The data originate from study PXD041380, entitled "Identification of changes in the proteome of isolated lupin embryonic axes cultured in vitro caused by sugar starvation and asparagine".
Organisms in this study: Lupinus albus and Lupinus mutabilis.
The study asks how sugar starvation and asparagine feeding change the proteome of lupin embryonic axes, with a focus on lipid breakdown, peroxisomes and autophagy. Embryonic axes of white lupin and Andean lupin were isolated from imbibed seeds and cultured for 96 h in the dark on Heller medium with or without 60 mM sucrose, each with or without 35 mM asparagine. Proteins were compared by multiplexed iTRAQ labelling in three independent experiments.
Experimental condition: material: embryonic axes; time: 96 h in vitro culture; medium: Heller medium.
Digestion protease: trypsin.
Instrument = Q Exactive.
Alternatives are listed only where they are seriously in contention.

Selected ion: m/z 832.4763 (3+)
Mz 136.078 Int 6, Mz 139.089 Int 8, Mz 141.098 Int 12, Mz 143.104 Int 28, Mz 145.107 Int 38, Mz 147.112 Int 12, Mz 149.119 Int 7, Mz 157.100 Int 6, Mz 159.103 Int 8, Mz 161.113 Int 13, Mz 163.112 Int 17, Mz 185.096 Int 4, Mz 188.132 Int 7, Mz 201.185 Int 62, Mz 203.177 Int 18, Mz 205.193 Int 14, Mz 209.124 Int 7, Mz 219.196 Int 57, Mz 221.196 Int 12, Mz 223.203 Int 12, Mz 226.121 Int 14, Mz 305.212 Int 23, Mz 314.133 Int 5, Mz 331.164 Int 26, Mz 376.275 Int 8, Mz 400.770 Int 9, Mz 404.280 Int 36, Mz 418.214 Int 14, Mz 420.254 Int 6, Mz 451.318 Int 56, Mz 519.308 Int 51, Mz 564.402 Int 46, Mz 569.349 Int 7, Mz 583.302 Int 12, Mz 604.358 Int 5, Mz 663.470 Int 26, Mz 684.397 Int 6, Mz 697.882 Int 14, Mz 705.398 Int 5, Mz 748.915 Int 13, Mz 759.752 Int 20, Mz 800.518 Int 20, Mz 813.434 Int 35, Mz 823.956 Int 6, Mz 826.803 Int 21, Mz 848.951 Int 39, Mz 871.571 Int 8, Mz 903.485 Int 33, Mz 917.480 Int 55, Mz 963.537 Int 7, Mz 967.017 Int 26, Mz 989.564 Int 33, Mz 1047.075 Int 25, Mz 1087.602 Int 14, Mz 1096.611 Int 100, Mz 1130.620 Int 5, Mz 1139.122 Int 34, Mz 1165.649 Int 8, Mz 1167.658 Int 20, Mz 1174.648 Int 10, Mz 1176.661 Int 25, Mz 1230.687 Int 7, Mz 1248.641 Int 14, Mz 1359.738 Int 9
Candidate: [iTRAQ8plex]-VDWK[iTRAQ8plex]ETQEAHVLK[iTRAQ8plex]
Conf.: 90%
PTMs: an iTRAQ 8-plex tag on the N-terminus, an iTRAQ 8-plex tag on K4 and an iTRAQ 8-plex tag on K13
Calculated monoisotopic mass: 2494.4312 Da
Precursor mass error: -9.7 ppm
Share of listed intensity explained: 24%
Cleavages seen: 9 of 12
Neutral mass: 2494.407 Da
Fragment assignments: 451.32 (y1); 519.31 (b2); 564.40 (y2); 404.28 (b1); 663.47 (y3); 305.21 (cleaved tag); 826.80 (p-NH3³⁺); 800.52 (y4); 400.77 (y4²⁺); 871.57 (y5); 569.35 (b4²⁺); 684.40 (b6²⁺)